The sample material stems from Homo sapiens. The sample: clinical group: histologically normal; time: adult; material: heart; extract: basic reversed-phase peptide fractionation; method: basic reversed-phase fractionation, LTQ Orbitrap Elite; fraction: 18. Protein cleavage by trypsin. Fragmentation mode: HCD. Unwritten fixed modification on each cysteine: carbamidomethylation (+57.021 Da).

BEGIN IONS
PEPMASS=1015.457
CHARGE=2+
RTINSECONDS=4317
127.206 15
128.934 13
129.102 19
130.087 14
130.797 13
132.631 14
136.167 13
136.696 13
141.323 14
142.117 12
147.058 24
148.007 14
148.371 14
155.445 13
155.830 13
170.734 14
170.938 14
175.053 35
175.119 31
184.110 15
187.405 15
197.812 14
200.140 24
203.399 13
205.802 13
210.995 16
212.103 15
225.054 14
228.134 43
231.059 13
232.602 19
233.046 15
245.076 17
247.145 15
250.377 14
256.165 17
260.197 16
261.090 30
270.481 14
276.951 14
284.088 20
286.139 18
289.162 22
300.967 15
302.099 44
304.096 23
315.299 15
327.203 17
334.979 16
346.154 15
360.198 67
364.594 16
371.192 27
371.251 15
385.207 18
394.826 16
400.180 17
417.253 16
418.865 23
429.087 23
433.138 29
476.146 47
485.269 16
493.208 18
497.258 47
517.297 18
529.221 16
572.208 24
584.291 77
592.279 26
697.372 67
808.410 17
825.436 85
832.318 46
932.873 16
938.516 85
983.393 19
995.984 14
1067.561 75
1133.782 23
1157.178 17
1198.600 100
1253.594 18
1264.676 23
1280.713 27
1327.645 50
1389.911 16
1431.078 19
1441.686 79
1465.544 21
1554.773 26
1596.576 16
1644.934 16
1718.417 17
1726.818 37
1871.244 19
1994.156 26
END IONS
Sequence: [+43.0058]-MEGDLNEMEIQLSHANR
Posterior probability: 99%
Competing matches: -
Mods: carbamylation on the N-terminus
Elemental formula: C81H132N26O31S2
Marked peaks: 1198.600 y10+; 825.436 y7+; 938.516 y8+; 1441.686 y12+; 584.291 y5+; 1067.561 y9+; 697.372 y6+; 360.198 y3+; 1327.645 y11+; 497.258 y4+; 476.146 b4+; 832.318 b7+; 302.099 internal-EGD; 228.134 internal-LN; 1726.818 y15+; 175.053 b1+; 175.119 y1+; 261.090 internal-EM; 371.192 internal-EIQ; 1554.773 y13+; 200.140 internal-LN-CO; 147.058 a1+; 304.096 b2+; 289.162 y2+; 284.088 internal-EGD-H2O; 286.139 internal-GDL; 808.410 y7-NH3+; 400.180 internal-GDLN